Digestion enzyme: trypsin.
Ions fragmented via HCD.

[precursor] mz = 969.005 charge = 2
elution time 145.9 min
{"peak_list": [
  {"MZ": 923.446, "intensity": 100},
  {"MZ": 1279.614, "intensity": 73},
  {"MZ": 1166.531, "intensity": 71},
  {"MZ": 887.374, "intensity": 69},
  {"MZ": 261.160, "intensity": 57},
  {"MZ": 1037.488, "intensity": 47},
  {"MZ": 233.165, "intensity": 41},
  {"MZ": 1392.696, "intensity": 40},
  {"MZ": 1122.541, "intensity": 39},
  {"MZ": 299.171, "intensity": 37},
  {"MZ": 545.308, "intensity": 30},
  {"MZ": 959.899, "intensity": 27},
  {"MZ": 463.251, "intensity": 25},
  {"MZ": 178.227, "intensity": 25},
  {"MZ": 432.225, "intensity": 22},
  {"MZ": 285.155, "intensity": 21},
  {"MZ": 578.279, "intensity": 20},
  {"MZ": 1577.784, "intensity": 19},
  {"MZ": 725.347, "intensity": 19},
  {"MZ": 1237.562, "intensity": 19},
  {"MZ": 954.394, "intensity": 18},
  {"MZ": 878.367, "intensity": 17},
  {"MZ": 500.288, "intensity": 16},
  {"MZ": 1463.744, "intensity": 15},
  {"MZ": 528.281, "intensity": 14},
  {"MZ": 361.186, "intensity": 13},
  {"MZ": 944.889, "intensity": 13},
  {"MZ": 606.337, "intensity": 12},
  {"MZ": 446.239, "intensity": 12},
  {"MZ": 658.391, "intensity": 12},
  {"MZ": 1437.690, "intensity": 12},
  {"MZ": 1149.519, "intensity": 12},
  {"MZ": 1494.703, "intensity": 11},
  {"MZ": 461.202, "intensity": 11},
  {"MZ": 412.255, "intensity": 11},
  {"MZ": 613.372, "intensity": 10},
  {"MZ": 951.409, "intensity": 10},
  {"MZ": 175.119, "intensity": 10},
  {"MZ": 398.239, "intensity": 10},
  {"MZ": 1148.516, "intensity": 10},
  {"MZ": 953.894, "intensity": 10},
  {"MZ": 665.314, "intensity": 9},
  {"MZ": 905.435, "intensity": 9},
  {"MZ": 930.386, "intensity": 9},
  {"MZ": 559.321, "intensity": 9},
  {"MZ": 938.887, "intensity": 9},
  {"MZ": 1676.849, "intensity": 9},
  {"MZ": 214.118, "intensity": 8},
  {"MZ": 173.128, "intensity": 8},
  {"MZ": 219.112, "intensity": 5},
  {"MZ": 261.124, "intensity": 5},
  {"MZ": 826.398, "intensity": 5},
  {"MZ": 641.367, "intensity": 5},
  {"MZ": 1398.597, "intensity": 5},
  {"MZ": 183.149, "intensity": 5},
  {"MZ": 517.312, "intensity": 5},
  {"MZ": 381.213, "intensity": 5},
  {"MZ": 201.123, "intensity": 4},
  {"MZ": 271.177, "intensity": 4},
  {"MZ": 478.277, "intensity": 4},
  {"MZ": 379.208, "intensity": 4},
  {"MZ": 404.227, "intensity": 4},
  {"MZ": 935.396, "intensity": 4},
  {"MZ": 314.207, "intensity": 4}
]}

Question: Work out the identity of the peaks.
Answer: 463.251 (y4); 578.279 (y5); 725.347 (y6); 826.398 (y7); 923.446 (y8); 1037.488 (y9); 1166.531 (y10); 1279.614 (y11); 1392.696 (y12); 1463.744 (y13); 1577.784 (y14); 1676.849 (y15); 261.160 (b2); 545.308 (b5); 658.391 (b6); 905.435 (y8-H2O); 1148.516 (y10-H2O); 528.281 (b5-NH3); 641.367 (b6-NH3); 233.165 (a2); 517.312 (a5); 214.118 (int VN); 285.155 (int VNA); 299.171 (int NAL); 361.186 (int FVN); 398.239 (int VNAL); 412.255 (int NALI); 432.225 (int FVNA); 461.202 (int PTFD); 1149.519 (y10-H2O isotope)

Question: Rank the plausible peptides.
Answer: IFVNALIENPTFDSQTK [confident]

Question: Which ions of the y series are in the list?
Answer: y4, y5, y6, y7, y8, y9, y10, y11, y12, y13, y14 and y15.

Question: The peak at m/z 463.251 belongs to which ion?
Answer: m/z 463.251, ion y4, the last 4 residues (SQTK), charge 1+.

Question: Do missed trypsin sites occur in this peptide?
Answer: The peptide contains none.